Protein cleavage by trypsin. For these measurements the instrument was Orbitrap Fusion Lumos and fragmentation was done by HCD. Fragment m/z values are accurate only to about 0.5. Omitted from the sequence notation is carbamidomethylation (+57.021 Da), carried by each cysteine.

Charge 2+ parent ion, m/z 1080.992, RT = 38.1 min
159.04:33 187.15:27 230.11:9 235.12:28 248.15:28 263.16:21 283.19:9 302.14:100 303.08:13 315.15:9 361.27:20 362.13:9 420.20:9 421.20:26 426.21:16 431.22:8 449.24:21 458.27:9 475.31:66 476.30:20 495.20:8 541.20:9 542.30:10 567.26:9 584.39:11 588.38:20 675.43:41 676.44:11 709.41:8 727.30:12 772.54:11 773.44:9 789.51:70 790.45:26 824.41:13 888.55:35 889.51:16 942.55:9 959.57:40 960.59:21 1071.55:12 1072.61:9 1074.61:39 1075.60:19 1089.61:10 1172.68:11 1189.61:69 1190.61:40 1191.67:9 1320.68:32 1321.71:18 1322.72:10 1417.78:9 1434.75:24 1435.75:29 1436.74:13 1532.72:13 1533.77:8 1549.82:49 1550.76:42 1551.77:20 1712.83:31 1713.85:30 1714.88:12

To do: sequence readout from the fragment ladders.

The precursor ion at m/z 1080.992 carries charge 2+, so its neutral mass is 2159.969 Da.

The y ions, taken from the C-terminus, build up from water plus a proton (19.018):
y2 248.15: +229.13 = tentatively D + N, or K/Q + T, order unknown
y3 361.27: +113.12 = L/I
y4 475.31: +114.04 = N
y5 588.38: +113.07 = L/I
y6 675.43: +87.05 = S
y7 789.51: +114.08 = N
y8 888.55: +99.04 = V
y9 959.57: +71.02 = A
y10 1074.61: +115.04 = D
y11 1189.61: +115.00 = D
y12 1320.68: +131.07 = M
y13 1434.75: +114.07 = N
y14 1549.82: +115.07 = D
y15 1712.83: +163.01 = Y
Beyond the last y ion, up to the whole peptide (MH+): 448.15 = an unread stretch

Start at 1.007 (a proton) and follow the b series from the N-terminus:
b? 187.15: +186.14 = tentatively W, or A + D, or E + G, or S + V, order unknown
b? 302.14: +114.99 = D
b? 449.24: +147.10 = F
b? 727.30: +278.06 = tentatively D + Y, or F + M, or M + M(+15.99), order unknown

Putting the steps together: <186.14>DFYDNMDDAVNSLNL<229.13>. This is not a full sequence. Leu and Ile weigh the same, so both are written L.

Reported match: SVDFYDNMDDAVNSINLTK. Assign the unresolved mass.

186.14 Da is SV, whose residues add up to 186.100.
229.13 Da is TK, whose residues add up to 229.143.
The peptide's calculated mass is 2159.968 Da.

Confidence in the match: 0.99
Matched peaks:
* 248.15 = y(2)
* 361.27 = y(3)
* 475.31 = y(4)
* 588.38 = y(5)
* 675.43 = y(6)
* 789.51 = y(7)
* 888.55 = y(8)
* 959.57 = y(9)
* 1074.61 = y(10)
* 1189.61 = y(11)
* 1320.68 = y(12)
* 1434.75 = y(13)
* 1549.82 = y(14)
* 1712.83 = y(15)
* 187.15 = b(2)
* 302.14 = b(3)
* 449.24 = b(4)
* 727.30 = b(6)
* 230.11 = y(2)-H2O
* 458.27 = y(4)-NH3
* 772.54 = y(7)-NH3
* 942.55 = y(9)-NH3
* 1172.68 = y(11)-NH3
* 1417.78 = y(13)-NH3
* 1532.72 = y(14)-NH3
* 431.22 = b(4)-H2O
* 709.41 = b(6)-H2O
* 824.41 = b(7)-NH3
* 159.04 = a(2)
* 421.20 = a(4)
* 584.39 = a(5)
* 476.30 = y(4) M+1
* 676.44 = y(6) M+1
* 790.45 = y(7) M+1
* 889.51 = y(8) M+1
* 960.59 = y(9) M+1
* 1075.60 = y(10) M+1
* 1190.61 = y(11) M+1
* 1321.71 = y(12) M+1
* 1533.77 = y(14)-NH3 M+1
* 1550.76 = y(14) M+1
* 1713.85 = y(15) M+1